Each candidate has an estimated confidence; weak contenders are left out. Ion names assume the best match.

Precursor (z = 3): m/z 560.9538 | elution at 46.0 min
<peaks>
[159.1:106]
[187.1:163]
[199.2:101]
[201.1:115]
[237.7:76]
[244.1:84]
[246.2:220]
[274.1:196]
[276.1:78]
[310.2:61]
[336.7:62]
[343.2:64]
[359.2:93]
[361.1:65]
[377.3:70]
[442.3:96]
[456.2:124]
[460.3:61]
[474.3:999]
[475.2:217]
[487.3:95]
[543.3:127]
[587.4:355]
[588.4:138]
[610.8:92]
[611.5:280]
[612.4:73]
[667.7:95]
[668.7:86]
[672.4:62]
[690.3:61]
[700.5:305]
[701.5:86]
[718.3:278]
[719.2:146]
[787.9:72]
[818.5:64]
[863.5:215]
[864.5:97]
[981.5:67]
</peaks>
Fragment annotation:
- Imm-W, 159.1
- y(4)^2, 237.7
- a(2), 246.2
- b(2), 274.1
- y(2), 276.1
- b(3)-H2O, 343.2
- y(3)-H2O, 359.2
- b(3), 361.1
- y(3), 377.3
- b(4)-H2O, 442.3
- y(4)-H2O, 456.2
- b(4), 460.3
- y(4), 474.3
- y(4) 13C, 475.2
- y(8)-H2O^2, 487.3
- b(5)-H2O, 543.3
- y(5), 587.4
- y(5) 13C, 588.4
- y(10)^2, 611.5
- b(6)-H2O, 672.4
- b(6), 690.3
- y(6), 700.5
- y(6) 13C, 701.5
- b(7), 818.5
- y(7), 863.5
- y(7) 13C, 864.5
- b(8), 981.5
Leading candidate: SWSVTEQYLIPTEK (firm, 99%)
Precursor mass error: -0.6 ppm
Bonds covered: 10 of 13
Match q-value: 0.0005
Species: Ruminiclostridium cellulolyticum
Residues whose order the peaks leave open: S1-W2, T5-E6, E13-K14

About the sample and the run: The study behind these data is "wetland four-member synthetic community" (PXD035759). Recorded for this sample: organism: Ruminiclostridium cellulolyticum + Desulfovibrio vulgaris + Methanospirillum hungatei + Methanosaeta concilii; strain: H10 + Hildenborough + JF-1 + GP6; material: cells (quad-culture cell pellet); medium: modified VM medium with 10 g/L cellulose. Digestion protease: trypsin. Peptides were fragmented with HCD and the spectra were recorded on LTQ Orbitrap Elite. Fragments were measured at unit resolution, so match them within 0.5 m/z.